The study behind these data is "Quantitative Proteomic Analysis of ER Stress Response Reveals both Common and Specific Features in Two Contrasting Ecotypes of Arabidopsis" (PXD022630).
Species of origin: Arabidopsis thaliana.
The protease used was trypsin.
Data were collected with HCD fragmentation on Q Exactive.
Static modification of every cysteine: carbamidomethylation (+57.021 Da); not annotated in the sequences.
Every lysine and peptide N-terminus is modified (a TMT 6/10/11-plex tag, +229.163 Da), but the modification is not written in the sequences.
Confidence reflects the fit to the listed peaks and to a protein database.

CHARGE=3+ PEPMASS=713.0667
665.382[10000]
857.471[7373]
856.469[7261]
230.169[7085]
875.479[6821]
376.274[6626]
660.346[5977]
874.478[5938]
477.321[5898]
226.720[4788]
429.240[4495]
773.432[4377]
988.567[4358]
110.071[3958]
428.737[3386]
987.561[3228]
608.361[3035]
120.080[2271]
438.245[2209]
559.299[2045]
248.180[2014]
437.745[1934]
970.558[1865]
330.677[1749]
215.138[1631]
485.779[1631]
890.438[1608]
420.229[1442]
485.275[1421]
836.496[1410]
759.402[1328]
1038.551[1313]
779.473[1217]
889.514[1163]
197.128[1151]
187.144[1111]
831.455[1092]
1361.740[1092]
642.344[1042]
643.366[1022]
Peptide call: TNNTLTIIDSGIGMTK (confidence 0.99)
Mods: only the fixed ones
Molecular formula: C86[13C]8H163N21[15N]2O30S
Calculated mass: 2136.1866 Da
Error: -3.9 ppm
Bonds covered: 9 of 15
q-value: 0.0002
Neutral mass: 2136.178 Da
Labelled peaks: 187.144 -> TL-CO internal, 197.128 -> TL-H2O internal, 215.138 -> TL internal, 230.169 -> whole tag, 376.274 -> y1, 477.321 -> y2, 559.299 -> b3, 608.361 -> y3, 660.346 -> b4, 665.382 -> y4, 773.432 -> b5, 856.469 -> b6-H2O, 857.471 -> b6-H2O 13C, 874.478 -> b6, 987.561 -> b7